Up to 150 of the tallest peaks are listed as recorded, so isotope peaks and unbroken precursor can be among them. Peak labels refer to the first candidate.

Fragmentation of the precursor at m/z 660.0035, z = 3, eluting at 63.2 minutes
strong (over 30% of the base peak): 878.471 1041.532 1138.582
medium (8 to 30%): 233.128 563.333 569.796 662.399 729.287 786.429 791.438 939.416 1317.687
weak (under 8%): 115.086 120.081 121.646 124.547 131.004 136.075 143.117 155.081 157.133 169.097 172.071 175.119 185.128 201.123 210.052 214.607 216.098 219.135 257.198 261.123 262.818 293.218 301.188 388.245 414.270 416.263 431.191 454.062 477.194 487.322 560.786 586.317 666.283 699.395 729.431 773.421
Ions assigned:
* 301.19 = y3
* 414.27 = y4
* 586.32 = y6
* 699.40 = y7
* 729.29 = b6
* 786.43 = y8
* 939.42 = b8
Candidates:
1. DM[Oxidation]DTHLPLPGVSIGDIGPK, 0.90
Mods: oxidation on M2 | Molecular formula: C86H140N22O29S | Calculated monoisotopic mass: 1976.9877 Da | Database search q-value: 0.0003 | Organism: Chlamydomonas reinhardtii | Order not shown by the fragments: D1-L6, P7-L8, P9-V11, G14-D15, G17-K19

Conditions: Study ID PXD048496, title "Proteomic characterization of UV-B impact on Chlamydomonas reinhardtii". The specimen is from Chlamydomonas reinhardtii. Sample conditions: material: cells, membrane-enriched pellet; treatment: control (UV-B blocked); time: 16 h; medium: High Salt Medium. Proteins were cut into peptides with trypsin. The mass spectrometer used for acquisition was Q Exactive HF.